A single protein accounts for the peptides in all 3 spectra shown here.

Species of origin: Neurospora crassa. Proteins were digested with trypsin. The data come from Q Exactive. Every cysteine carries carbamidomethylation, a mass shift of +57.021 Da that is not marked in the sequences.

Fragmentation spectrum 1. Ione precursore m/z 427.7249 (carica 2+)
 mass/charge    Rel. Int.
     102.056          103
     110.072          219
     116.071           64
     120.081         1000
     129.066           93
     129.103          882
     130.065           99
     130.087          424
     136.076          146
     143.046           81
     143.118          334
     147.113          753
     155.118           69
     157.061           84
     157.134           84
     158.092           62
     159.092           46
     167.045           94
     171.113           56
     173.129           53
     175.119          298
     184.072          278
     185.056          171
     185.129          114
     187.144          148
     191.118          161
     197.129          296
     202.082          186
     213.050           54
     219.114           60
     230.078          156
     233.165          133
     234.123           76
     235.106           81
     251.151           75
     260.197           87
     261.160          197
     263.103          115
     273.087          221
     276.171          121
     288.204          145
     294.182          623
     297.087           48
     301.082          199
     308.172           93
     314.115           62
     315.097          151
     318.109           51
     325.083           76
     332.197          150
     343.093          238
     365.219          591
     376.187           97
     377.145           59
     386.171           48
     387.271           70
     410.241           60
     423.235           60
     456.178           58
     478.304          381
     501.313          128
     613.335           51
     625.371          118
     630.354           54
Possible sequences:
1. NDFLAFK, confident
Annotation: 120.081 = imm F | 129.103 = y1-H2O | 147.113 = y1 | 294.182 = y2 | 365.219 = y3 | 130.087 = y1-NH3 | 478.304 = y4 | 202.082 = a2 | 230.078 = b2 | 332.197 = int FLA | 276.171 = y2-H2O | 625.371 = y5 | 376.187 = int DFL | 377.145 = b3 | 213.050 = b2-NH3

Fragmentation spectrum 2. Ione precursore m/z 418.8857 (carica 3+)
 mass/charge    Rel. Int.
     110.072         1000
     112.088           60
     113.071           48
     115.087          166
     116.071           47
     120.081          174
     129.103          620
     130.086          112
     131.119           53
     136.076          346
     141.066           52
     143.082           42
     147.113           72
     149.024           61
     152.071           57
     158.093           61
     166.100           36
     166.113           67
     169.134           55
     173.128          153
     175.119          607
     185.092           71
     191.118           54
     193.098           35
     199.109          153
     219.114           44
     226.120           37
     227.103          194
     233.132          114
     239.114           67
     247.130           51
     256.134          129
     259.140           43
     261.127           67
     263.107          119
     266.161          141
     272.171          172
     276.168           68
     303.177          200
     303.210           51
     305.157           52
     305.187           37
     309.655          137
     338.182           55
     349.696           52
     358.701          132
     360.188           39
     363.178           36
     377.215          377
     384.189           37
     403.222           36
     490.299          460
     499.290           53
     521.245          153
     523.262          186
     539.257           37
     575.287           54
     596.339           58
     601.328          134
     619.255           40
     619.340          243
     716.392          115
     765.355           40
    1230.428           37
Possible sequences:
1. HKDGTPEITTR, confident
Annotation: 110.072 = imm H | 175.119 = y1 | 490.299 = y4 | 377.215 = y3 | 619.340 = y5 | 227.103 = int PE | 199.109 = int TP | 521.245 = b5-H2O | 266.161 = b2 | 309.655 = b6-H2O²⁺ | 601.328 = y5-H2O | 358.701 = y6²⁺ | 716.392 = y6 | 276.168 = y2 | 261.127 = b5-H2O²⁺ | 158.093 = y1-NH3 | 112.088 = imm R-NH3 | 349.696 = y6-H2O²⁺ | 259.140 = y2-NH3 | 765.355 = b7 | 360.188 = y3-NH3 | 539.257 = b5 | 363.178 = b3-H2O

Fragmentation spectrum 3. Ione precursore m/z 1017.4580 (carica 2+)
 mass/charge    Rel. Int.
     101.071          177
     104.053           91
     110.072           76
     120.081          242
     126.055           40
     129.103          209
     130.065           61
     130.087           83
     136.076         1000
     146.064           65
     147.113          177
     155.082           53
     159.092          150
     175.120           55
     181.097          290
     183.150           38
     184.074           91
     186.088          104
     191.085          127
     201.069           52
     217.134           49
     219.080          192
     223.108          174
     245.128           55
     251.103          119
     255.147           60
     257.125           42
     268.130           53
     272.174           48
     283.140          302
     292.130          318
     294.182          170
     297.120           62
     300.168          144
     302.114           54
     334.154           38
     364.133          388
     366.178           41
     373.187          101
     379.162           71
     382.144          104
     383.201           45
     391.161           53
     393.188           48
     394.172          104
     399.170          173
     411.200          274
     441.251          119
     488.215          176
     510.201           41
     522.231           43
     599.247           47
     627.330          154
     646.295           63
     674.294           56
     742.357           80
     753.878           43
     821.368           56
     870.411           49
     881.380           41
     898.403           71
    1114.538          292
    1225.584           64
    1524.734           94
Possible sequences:
1. MSYQPGQQPFQDWFFK, probable
Annotation: 136.076 = imm Y | 364.133 = b3-H2O | 292.130 = int YQ | 283.140 = int QPG | 1114.538 = y8 | 411.200 = int QPGQ | 120.081 = imm F | 129.103 = y1-H2O | 219.080 = b2 | 101.071 = imm Q | 147.113 = y1 | 488.215 = int PFQD | 223.108 = int SY-CO | 294.182 = y2 | 627.330 = y4 | 159.092 = imm W | 191.085 = a2 | 251.103 = int SY | 441.251 = y3 | 382.144 = b3 | 186.088 = int GQ | 373.187 = int QPF | 1524.734 = y12 | 104.053 = imm M | 130.087 = y1-NH3 | 742.357 = y5 | 379.162 = int SYQ | 674.294 = int PFQDW | 821.368 = int PFQDWF | 245.128 = int PF | 302.114 = int DW | 391.161 = int FQD | 155.082 = int PG | 201.069 = b2-H2O | 870.411 = y6 | 217.134 = int PF-CO | 257.125 = int QQ | 510.201 = b4 | 334.154 = int WF

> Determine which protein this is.
tRNA ligase (NCU04410, Q7RZ64).

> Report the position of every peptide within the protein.
HKDGTPEITTR (103-113), MSYQPGQQPFQDWFFK (305-320), NDFLAFK (387-393).

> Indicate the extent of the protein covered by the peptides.
34 of 840 residues covered (4%).